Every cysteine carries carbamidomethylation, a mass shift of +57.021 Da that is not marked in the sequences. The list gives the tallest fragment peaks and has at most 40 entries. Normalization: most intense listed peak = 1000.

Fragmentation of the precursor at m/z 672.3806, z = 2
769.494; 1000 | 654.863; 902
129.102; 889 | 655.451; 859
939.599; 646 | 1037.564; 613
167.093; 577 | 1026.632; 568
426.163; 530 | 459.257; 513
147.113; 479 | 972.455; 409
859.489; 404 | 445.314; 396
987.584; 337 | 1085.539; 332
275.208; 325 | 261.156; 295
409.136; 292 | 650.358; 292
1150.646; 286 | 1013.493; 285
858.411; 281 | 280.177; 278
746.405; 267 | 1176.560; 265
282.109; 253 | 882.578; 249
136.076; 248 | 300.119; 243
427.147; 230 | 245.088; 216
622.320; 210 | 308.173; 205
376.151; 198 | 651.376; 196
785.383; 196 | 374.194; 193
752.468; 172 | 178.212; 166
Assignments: none
Assignment: none found
Neutral mass: 1342.747 Da

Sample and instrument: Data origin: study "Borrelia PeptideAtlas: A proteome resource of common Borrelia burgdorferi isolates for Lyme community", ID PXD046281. Biological source: Borreliella burgdorferi. Experimental condition: run type: fraction series; strain: B31-5A4; extract: total proteome, high pH reversed-phase fractionation; fraction: fraction 4.